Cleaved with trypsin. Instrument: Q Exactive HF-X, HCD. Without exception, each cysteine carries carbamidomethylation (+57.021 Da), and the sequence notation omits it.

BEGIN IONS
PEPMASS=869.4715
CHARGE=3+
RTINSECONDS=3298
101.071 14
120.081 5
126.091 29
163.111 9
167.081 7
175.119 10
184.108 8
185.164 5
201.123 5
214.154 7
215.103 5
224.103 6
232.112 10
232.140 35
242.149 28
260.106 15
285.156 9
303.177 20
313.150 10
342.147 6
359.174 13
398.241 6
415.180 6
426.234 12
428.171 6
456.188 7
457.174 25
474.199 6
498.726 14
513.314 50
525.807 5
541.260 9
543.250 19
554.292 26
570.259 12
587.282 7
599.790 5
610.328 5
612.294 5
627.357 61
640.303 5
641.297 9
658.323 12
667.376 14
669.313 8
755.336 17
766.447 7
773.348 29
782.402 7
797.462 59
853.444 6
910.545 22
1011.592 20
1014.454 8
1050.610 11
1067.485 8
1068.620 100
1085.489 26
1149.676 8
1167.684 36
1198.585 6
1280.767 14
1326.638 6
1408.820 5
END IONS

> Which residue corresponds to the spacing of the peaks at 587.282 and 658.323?
With a residue mass of 71.037, alanine (A) matches the gap of 71.041.

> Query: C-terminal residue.
R, that is, arginine.

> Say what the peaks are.
| m/z | ion |
|---|---|
| 101.071 | a1 |
| 126.091 | imm(K(ac)-NH3) |
| 175.119 | y1 |
| 214.154 | int LQ-CO |
| 215.103 | int VD |
| 232.112 | a2 |
| 232.140 | y2 |
| 242.149 | int LQ |
| 260.106 | b2 |
| 285.156 | int K[+42.0106]N |
| 303.177 | y3 |
| 313.150 | int PSGA |
| 342.147 | b3-NH3 |
| 359.174 | b3 |
| 398.241 | int LK[+42.0106]N |
| 415.180 | int DLAD |
| 426.234 | int PSGAL |
| 456.188 | b4-H2O |
| 457.174 | b4-NH3 |
| 474.199 | b4 |
| 513.314 | y5 |
| 525.807 | y10-H2O^2+ |
| 554.292 | int PSGALQ |
| 570.259 | b5-NH3 |
| 587.282 | b5 |
| 610.328 | y6-NH3 |
| 627.357 | y6 |
| 641.297 | b6-NH3 |
| 658.323 | b6 |
| 755.336 | b7-H2O |
| 773.348 | b7 |
| 797.462 | y7 |
| 910.545 | y8 |
| 1011.592 | y9 |
| 1014.454 | b10 |
| 1050.610 | y10-H2O |
| 1067.485 | b11-H2O |
| 1068.620 | y10 |
| 1085.489 | b11 |
| 1149.676 | y11-H2O |
| 1167.684 | y11 |
| 1198.585 | b12 |
| 1280.767 | y12 |
| 1326.638 | b13 |
| 1408.820 | y13 |

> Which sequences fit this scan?
QMVDLADPSGALQLVGTLK[+42.0106]NPLAGR (99%)

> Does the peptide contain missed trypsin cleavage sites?
Missed sites: 0.

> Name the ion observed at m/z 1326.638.
m/z 1326.638 is identified as b13, representing the first 13 residues (QMVDLADPSGALQ), charge 1+.

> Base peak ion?
The peak at m/z 1068.620 is y10: the last 10 residues (GTLKNPLAGR), charge 1+.

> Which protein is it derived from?
Uncharacterized protein (desD, Q9L069), residues 571 to 595.